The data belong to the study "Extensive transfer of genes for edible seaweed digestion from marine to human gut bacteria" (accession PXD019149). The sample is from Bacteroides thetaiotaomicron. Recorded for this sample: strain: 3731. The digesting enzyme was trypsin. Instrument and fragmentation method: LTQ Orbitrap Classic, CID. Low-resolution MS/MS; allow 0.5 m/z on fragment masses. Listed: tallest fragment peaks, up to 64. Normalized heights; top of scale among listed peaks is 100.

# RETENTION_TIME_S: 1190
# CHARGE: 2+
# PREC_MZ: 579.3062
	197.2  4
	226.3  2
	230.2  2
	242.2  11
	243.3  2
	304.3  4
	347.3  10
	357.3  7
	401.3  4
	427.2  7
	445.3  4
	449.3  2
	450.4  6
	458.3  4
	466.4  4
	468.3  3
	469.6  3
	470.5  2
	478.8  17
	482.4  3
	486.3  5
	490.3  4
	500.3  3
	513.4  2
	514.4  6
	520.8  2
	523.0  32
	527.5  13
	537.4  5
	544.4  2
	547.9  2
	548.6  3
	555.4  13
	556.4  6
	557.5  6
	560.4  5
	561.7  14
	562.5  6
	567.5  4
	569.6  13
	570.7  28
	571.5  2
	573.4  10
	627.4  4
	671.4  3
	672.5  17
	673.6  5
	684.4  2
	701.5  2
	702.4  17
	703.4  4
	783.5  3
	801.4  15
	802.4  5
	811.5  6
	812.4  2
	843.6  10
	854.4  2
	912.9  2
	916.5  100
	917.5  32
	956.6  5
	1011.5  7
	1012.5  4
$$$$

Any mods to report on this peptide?
None to report.

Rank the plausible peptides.
LKDEVPEAEK, probability 99%

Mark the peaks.
916.5: y8; 917.5: y8 isotope; 523.0: y9^2+; 570.7: precursor-18^2+; 672.5: y6; 801.4: y7; 555.4: y5-18; 242.2: b2; 347.3: y3; 573.4: y5; 1011.5: b9; 357.3: b3; 556.4: y5-18 isotope; 811.5: b7; 802.4: y7 isotope; 486.3: b4; 673.6: y6 isotope; 401.3: y7^2+; 1012.5: b9 isotope; 468.3: b4-18; 812.4: b7 isotope